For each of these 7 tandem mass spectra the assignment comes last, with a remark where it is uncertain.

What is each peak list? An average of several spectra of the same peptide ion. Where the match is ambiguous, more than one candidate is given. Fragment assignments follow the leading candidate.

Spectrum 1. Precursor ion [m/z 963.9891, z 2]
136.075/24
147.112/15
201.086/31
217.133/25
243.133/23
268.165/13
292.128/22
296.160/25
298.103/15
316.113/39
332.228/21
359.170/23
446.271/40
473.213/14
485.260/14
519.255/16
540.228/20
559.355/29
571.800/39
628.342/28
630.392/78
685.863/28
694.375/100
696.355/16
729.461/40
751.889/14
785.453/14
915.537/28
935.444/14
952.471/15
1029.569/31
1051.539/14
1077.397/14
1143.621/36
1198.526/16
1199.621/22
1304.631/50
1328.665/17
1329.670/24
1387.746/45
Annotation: y3 +KKG 332.228 | y4 +N 446.271 | y5 +L 559.355 | y6 +A 630.392 | y7 +V 729.461 | y8 +W 915.537 | y10 +NN 1143.621 | y12 +PF 1387.746 | y12²⁺ 694.375 | y13²⁺ +D 751.889 | b3 +Q(-17.03)LA 296.160 | b5 +ED 540.228 | y12-NH3²⁺ 685.863 | a3 268.165 | AE internal 201.086 | AED-H2O internal 298.103 | AED internal 316.113 | PFN internal 359.170 | PFNN internal 473.213
Sequence: Q(-17.03)LAEDPFNNWVALNKKG [very strong, 99%]

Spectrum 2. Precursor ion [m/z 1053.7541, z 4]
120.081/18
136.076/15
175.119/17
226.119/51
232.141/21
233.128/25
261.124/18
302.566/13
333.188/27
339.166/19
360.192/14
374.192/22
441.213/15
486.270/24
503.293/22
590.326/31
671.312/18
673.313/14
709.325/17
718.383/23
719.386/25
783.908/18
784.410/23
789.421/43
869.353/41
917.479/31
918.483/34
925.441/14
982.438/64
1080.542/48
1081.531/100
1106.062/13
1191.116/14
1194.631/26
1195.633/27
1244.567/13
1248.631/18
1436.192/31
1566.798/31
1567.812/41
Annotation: y1 +R 175.119 | y5 709.325 | y6 +C(+57.02) 869.353 | y7 +I 982.438 | y9 +YV 1244.567 | y10²⁺ +P 671.312 | b20²⁺ 1106.062 | b22²⁺ +GL 1191.116 | b23²⁺ +D 1248.631 | b26²⁺ +C(+57.02)TN 1436.192 | b4-H2O 441.213 | PYV internal 360.192 | imm. F 120.081 | imm. Y 136.076
Sequence: Q(-17.03)FLSLIGSHTMLQTTANRLDGLDC(+57.02)TNPYVIC(+57.02)NEQYR [strong, 90%]

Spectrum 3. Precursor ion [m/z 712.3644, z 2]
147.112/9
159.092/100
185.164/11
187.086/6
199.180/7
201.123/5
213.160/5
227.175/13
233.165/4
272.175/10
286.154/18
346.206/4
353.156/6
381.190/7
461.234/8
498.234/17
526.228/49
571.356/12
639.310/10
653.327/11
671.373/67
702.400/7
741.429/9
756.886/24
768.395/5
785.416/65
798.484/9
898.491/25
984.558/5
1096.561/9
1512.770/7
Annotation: y1 +K 147.112 | y3 +AQ 346.206 | y4 +D 461.234 | y6 +PI 671.373 | y7 +N 785.416 | y8 +I 898.491 | b4 526.228 | b5 +I 639.310 | y7-NH3 768.395 | a4 498.234 | VW internal 286.154 | imm. W 159.092
Sequence: Q(-17.03)EVWINPIDAQK [very strong, 99%]

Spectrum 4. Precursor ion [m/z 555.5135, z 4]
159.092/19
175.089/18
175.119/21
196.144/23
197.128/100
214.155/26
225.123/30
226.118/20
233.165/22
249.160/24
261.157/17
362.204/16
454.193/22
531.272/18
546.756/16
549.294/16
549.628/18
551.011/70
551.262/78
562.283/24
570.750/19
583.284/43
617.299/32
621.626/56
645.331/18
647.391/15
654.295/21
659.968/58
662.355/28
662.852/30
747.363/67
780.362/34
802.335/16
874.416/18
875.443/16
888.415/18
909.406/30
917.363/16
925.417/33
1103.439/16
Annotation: y2 +NK 261.157 | y3 +T 362.204 | y5 +AE 562.283 | y7 +GQ 747.363 | y9²⁺ +WK 531.272 | y15²⁺ 874.416 | y15³⁺ 583.284 | y16³⁺ +N(+0.98) 621.626 | y17³⁺ +D 659.968 | b2-NH3 225.123 | b4-H2O 454.193 | b10-H2O²⁺ 570.750 | a2 214.155 | precursor-H2O⁴⁺ 551.011 | precursor-NH3⁴⁺ 551.262 | imm. W 159.092
Sequence: QLDN(+0.98)GQSREEWKGQAETNK [very strong, 99%]

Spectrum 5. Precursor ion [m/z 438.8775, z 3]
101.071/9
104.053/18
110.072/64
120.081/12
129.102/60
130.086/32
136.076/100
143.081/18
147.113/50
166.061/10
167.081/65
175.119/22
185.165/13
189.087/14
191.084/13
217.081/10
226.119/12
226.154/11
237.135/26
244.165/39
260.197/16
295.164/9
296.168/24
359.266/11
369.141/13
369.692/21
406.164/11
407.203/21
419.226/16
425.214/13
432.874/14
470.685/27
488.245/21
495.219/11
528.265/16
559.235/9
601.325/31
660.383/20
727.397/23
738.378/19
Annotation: y1 +K 147.113 | y2 +P 244.165 | y5 +DEL 601.325 | y6 +H 738.378 | y6²⁺ 369.692 | y7²⁺ +V 419.226 | y9²⁺ +SM 528.265 | y1-H2O 129.102 | y1-NH3 130.086 | y2-H2O 226.154 | b5-H2O 559.235 | b7-H2O²⁺ 406.164 | b8-H2O²⁺ 470.685 | a1 101.071 | precursor-H2O³⁺ 432.874 | HDEL internal 495.219 | imm. M 104.053 | imm. H 110.072
Sequence: QMSMVHDELPK [very strong, 99%]

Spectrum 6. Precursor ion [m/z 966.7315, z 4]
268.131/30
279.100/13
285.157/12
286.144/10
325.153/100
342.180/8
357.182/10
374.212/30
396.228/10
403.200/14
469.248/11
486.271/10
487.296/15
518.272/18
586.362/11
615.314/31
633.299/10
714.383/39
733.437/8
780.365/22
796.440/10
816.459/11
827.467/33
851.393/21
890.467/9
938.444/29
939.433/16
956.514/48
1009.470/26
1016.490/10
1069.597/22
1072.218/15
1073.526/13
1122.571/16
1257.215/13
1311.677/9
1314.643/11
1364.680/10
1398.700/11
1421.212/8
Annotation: y5 518.272 | y6 +D 633.299 | y7 +F 780.365 | y8 +A 851.393 | y9 +S 938.444 | y10 +A 1009.470 | y11 +L 1122.571 | y2-NH3 286.144 | EQV internal 357.182 | y9 13C 939.433
Sequence: PLIAETGGMN(+0.98)AMIVDSSALTEQVVVDVLASAFDSAGQR [weak, 60%]

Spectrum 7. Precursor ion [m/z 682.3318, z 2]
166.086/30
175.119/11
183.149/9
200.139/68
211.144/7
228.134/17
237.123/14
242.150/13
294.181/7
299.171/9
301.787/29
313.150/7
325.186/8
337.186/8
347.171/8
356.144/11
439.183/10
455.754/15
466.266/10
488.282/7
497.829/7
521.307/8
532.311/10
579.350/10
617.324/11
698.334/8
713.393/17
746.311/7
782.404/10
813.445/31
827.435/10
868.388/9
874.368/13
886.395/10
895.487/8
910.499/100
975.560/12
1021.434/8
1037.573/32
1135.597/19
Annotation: y1 +F 166.086 | y2 +A 237.123 | b2 +QI 242.150 | b3 +G 299.171 | b8 886.395 | y3-H2O 347.171 | b8-H2O 868.388
Sequence: QIGMPEETLQAF [strong, 90%]

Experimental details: Material from Escherichia coli was analysed. The data were collected using HCD fragmentation.